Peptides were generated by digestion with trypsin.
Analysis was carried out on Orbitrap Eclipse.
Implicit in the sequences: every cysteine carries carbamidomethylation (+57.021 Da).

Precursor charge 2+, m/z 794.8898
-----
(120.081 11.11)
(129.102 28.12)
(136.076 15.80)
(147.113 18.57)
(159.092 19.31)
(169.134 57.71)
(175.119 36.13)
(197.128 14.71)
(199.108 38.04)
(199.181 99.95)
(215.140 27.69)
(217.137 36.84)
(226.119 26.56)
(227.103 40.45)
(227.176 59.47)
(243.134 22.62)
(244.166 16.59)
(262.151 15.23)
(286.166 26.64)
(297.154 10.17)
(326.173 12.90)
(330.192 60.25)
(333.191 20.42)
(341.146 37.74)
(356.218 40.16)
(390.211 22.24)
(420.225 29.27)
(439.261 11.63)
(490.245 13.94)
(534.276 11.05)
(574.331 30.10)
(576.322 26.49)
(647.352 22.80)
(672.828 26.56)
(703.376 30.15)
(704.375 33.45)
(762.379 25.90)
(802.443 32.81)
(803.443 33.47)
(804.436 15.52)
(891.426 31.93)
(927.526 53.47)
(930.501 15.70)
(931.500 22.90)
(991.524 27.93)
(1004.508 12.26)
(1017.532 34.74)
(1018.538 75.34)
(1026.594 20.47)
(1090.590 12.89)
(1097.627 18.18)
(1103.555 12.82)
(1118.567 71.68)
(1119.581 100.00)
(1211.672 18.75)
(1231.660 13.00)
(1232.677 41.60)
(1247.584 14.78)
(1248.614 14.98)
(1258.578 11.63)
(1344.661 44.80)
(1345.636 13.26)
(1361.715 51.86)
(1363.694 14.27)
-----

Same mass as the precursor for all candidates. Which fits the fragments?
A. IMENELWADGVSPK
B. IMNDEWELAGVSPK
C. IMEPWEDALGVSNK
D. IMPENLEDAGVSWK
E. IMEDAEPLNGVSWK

Choice D (IMPENLEDAGVSWK). b and y ion matches: 5 for A, 5 for B, 4 for C, 12 for D and 7 for E.

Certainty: 0.99
Explained peaks: y1-H2O+ at 129.102, y1+ at 147.113, immonium W at 159.092, a2+ at 217.137, y2+ at 333.191, internal-PEN at 341.146, y3+ at 420.225, y5+ at 576.322, y6+ at 647.352, y12++ at 672.828, y7+ at 762.379, y8+ at 891.426, y9+ at 1004.508, y10+ at 1118.567, y11+ at 1247.584, y12+ at 1344.661
Likely co-fragmented peptide: IIELTSQVEALQSR/2 at m/z 793.94, with y1+ at 175.119, b2+ at 227.176, y2+ at 262.151, b3+ at 356.218, y3+ at 390.211, y5+ at 574.331, y6+ at 703.376, y7+ at 802.443, y8+ at 930.501, y9+ at 1017.532, y11+ at 1231.660